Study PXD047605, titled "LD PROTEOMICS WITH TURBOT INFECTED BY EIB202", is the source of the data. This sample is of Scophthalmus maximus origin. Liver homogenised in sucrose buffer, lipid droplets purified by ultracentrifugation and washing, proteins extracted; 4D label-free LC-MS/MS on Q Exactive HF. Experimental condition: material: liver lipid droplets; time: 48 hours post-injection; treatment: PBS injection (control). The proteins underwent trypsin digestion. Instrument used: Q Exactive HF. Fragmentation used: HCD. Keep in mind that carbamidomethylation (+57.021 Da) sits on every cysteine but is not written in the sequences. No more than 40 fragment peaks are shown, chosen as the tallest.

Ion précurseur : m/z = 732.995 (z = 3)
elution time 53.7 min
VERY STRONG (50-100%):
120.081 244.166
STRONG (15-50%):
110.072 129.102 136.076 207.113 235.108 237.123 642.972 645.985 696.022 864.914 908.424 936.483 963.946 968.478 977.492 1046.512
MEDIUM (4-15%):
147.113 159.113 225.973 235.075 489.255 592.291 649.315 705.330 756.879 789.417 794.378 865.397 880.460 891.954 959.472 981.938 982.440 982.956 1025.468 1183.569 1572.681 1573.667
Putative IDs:
1. FSM(ox)SSETDLHDLLTNMDPK, 99%
Modifications: oxidation on M3
Theoretical neutral mass: 2195.9715 Da
Matched intensity: 57%
Precursor neutral mass: 2195.963 Da
Fragment ions: H immonium (110.072) | F immonium (120.081) | y1-H2O (129.102) | y1 (147.113) | a2 (207.113) | internal SM(ox) (235.075) | b2 (235.108) | y2 (244.166) | y10²⁺ (592.291) | y6 (705.330) | y13²⁺ (756.879) | y15²⁺ (864.914) | y16²⁺ (908.424) | y17²⁺ (981.938) | y17²⁺ M+1 (982.440) | y18²⁺ (1025.468) | y9 (1046.512) | y10 (1183.569)